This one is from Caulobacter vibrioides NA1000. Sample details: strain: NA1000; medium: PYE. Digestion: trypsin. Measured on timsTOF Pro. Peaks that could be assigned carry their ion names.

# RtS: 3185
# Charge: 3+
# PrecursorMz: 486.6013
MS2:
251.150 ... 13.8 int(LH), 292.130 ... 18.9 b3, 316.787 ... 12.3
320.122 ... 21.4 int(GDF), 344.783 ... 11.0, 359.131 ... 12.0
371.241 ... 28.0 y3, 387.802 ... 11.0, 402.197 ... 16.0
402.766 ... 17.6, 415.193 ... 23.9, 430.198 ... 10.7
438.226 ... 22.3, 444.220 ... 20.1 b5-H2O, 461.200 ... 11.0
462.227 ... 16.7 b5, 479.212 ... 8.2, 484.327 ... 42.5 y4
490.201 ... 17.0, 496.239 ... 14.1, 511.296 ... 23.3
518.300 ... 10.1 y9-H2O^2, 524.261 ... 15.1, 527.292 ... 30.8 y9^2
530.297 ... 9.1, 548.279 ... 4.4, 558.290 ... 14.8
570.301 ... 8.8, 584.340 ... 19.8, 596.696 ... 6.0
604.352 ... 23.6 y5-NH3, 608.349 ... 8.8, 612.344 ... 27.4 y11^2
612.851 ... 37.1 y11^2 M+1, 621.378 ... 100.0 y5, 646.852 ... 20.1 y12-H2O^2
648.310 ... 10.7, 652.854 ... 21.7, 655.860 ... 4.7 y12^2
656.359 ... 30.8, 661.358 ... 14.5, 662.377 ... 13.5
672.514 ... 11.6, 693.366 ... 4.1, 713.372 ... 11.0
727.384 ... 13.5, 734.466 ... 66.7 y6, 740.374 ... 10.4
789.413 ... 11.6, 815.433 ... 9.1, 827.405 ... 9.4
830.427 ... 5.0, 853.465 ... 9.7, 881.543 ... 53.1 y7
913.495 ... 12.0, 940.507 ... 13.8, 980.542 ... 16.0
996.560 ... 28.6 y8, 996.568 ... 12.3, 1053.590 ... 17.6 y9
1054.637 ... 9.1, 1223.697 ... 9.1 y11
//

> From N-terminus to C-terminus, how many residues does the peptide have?
Its length is 13 residues.

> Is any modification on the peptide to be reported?
No, none to report.

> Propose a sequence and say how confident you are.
{"FSGLGDFLHLPVR": 0.99}

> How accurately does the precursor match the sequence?
Theory gives m/z 486.6015; the error is then -0.4 ppm.

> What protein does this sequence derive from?
ABC-type polysaccharide/polyol phosphate transport system, ATPase component (CCNA_00670, A0A0H3C5B4), residues 141 to 153.

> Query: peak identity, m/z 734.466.
That's y6 at m/z 734.466, in other words the last 6 residues (LHLPVR), charge 1+.